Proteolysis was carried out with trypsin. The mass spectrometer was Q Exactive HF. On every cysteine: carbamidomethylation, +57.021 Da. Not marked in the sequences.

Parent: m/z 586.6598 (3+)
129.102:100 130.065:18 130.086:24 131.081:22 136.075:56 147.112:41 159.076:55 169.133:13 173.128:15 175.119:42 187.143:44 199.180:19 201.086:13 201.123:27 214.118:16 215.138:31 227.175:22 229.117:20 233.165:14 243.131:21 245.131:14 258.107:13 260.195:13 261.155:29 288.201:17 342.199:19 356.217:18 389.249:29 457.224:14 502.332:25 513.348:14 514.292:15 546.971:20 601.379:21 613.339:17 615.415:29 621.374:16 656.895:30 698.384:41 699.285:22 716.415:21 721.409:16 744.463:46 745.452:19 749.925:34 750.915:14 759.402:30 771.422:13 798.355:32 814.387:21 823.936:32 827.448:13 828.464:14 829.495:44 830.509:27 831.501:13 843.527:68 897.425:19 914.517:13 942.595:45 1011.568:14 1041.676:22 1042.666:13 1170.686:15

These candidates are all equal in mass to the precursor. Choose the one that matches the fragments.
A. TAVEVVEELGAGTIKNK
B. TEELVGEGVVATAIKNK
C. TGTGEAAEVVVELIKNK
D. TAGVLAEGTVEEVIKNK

C; TGTGEAAEVVVELIKNK. Count the b and y ions that match: 5 for A, 6 for B, 14 for C and 5 for D.

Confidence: high
Labelled peaks: 129.102 y1-H2O; 130.086 y1-NH3; 131.081 y2^2+; 147.112 y1; 159.076 b2; 258.107 int GEA; 261.155 y2; 342.199 int VEL; 356.217 int ELI; 389.249 y3; 502.332 y4; 615.415 y5; 621.374 y11^2+; 656.895 y12^2+; 699.285 b8-H2O; 721.409 y13^2+; 744.463 y6; 749.925 y14^2+; 798.355 b9-H2O; 843.527 y7; 897.425 b10-H2O; 942.595 y8